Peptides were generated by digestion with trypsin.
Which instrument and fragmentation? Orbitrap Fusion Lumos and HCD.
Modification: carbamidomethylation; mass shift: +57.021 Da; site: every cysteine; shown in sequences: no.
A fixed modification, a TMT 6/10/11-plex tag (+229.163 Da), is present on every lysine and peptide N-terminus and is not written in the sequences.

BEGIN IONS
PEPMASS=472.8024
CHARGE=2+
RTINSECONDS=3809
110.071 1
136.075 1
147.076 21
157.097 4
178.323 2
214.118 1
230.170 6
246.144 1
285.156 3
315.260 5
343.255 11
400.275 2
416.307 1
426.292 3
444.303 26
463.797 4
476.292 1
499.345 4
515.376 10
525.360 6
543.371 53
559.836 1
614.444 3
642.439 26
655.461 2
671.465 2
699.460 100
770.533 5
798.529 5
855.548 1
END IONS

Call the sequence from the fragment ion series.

The precursor at m/z 472.8024, charge 2+, has a neutral mass of 943.590 Da.

b series, reading in from the N-terminus, initial value a proton (1.007):
b1 343.255: +342.248 = L/I with the terminal +229.16
b2 444.303: +101.048 = T
b3 543.371: +99.068 = V
b4 642.439: +99.068 = V
b5 699.460: +57.021 = G
b6 798.529: +99.069 = V
b7 855.548: +57.019 = G
From the last b ion to the whole peptide (MH+ - H2O): 71.04 = A

ITVVGVGA matches; calculated mass 943.591 Da. The mass differences alone cannot distinguish L from I.

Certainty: confident
Annotation: 699.46 (b5) | 543.37 (b3) | 642.44 (b4) | 444.30 (b2) | 147.08 (y2) | 343.26 (b1) | 515.38 (a3) | 230.17 (tag ion) | 525.36 (b3-H2O) | 315.26 (a1) | 770.53 (a6) | 798.53 (b6) | 157.10 (int(VG)) | 463.80 (p-H2O++) | 614.44 (a4) | 285.16 (y4-H2O) | 426.29 (b2-H2O) | 671.47 (a5) | 416.31 (a2) | 855.55 (b7) | 214.12 (int(GVG)) | 246.14 (y3)